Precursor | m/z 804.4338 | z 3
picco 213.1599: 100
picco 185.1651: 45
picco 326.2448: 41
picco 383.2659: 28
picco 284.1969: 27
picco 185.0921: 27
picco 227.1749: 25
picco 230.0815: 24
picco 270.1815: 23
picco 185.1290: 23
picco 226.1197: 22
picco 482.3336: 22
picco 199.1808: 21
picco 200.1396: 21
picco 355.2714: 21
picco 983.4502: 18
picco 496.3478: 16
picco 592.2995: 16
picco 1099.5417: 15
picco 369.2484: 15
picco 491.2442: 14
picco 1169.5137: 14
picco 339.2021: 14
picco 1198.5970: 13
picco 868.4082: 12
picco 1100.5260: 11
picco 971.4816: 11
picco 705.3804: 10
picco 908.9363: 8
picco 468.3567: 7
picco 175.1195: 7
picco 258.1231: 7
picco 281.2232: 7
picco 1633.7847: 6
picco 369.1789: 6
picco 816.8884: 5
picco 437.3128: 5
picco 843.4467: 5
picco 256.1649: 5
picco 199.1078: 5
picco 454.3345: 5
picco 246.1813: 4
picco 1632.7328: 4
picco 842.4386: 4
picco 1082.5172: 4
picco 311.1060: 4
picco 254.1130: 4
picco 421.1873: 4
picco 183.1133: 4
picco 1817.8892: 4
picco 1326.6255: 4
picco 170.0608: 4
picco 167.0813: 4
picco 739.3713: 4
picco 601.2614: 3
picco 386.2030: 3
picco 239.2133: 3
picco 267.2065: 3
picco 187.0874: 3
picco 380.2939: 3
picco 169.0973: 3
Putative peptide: LVLLGVPSPSSYVQEHLTSQEK - 99%
PTMs: none; Calculated monoisotopic mass: 2410.2744 Da; Error: +2.1 ppm; Explained intensity: 50%; Bond coverage: 12 of 21; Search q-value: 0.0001; Source protein: ATP-dependent RNA helicase HrpA (hrpA, A0ACD4B3C7); Measured neutral mass: 2410.280 Da; Stretches of unproven order: L1-V2, L4-G5, P7-S8, P9-Y12, S19-K22
Assigned peaks: 491.2442: y4; 592.2995: y5; 705.3804: y6; 842.4386: y7; 971.4816: y8; 1099.5417: y9; 1198.5970: y10; 816.8884: y14(2+); 908.9363: y16(2+); 213.1599: b2; 326.2448: b3; 496.3478: b5; 386.2030: y3-18; 1082.5172: y9-17; 185.1651: a2; 468.3567: a5; 270.1815: int(LGV); 284.1969: int(LLG); 369.1789: int(PSPS); 383.2659: int(VLLG)

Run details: The specimen is from Microbacterium sp. Sample conditions: strain: HG3. Proteins were digested with trypsin. Data were collected on Q Exactive HF.